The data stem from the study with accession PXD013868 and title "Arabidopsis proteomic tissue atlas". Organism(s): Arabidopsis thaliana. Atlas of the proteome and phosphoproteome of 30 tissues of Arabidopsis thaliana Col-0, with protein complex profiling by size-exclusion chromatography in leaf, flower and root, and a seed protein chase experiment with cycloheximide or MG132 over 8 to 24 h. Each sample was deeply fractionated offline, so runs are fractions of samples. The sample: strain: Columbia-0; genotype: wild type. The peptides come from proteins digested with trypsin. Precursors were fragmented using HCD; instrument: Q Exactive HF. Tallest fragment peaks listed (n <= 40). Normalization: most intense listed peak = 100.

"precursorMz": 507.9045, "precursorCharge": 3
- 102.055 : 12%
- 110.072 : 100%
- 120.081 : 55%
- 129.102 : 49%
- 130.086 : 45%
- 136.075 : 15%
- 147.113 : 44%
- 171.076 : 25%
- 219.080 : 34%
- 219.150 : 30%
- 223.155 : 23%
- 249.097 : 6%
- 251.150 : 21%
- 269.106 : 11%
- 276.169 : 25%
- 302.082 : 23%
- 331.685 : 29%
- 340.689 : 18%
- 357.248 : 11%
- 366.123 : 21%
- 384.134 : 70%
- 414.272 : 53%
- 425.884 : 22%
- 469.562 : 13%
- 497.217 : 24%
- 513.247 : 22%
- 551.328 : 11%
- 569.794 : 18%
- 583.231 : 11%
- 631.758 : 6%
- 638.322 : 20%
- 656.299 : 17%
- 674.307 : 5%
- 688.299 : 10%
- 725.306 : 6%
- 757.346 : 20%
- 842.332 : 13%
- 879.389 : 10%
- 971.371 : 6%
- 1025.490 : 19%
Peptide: DMHITEDEHGPLK
P(correct): 99%
Not ruled out: none found
Molecular formula: C64H100N18O23S; Calculated mass: 1520.6929 Da; Mass error: -0.8 ppm; Intensity explained: 78%; Measured neutral mass: 1520.692 Da; Order taken from the database: T5-D7
Annotated peaks: 110.072 (H immonium) | 384.134 (b3) | 414.272 (y4) | 129.102 (y1-18) | 130.086 (y1-17) | 147.113 (y1) | 219.080 (a2) | 331.685 (y6-18^2) | 276.169 (y5^2) | 497.217 (b4) | 223.155 (internal HI-28) | 425.884 (y11^3) | 513.247 (y9^2) | 251.150 (internal HI) | 366.123 (b3-18) | 638.322 (y11^2) | 1025.490 (y9) | 569.794 (y10^2) | 340.689 (y6^2) | 469.562 (y12^3) | 842.332 (b7) | 102.055 (E immonium) | 551.328 (y5) | 583.231 (b10^2) | 357.248 (y3) | 269.106 (internal MH) | 688.299 (b12^2) | 971.371 (b8) | 631.758 (b11^2)